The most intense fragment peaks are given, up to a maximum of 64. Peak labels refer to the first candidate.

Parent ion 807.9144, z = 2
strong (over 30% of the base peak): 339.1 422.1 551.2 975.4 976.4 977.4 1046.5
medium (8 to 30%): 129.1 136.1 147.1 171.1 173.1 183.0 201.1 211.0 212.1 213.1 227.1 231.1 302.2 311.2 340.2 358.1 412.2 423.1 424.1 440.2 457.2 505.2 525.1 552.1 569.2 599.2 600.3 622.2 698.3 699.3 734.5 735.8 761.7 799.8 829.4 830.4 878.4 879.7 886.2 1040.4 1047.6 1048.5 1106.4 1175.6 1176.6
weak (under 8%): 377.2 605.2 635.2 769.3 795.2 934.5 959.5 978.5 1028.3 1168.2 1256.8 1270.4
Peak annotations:
mz,ion
147.1,y1 +K
377.2,y3 +VM
734.5,y6 +PIF
878.4,y8 +GS
975.4,y9 +P
1046.5,y10 +A
1175.6,y11 +E
211.0,b2 +(pyro)-QV
339.1,b3 +Q
440.2,b4 +T
569.2,b5 +E
129.1,y1-18
422.1,b4-18
551.2,b5-18
622.2,b6-18
183.0,a2
311.2,a3
412.2,a4
1047.6,y10 isotope
1176.6,y11 isotope
First choice: (pyro)-QVQTEAPGSPIFVMK
Estimated confidence: 99%
Precursor mass error: +1.2 ppm
Share of listed intensity explained: 49%
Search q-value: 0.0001
Stretches of unproven order: Q1-V2, G8-S9, P10-F12, V13-M14

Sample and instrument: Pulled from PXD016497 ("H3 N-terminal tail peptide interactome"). Species sampled: Xenopus laevis. The sample: material: egg extract; extract: biotinylated H3.3 N-terminal tail peptide pull-down, streptavidin beads. Digestion enzyme: trypsin. Which instrument and fragmentation? Orbitrap Fusion and HCD. Fragment m/z values are accurate only to about 0.5.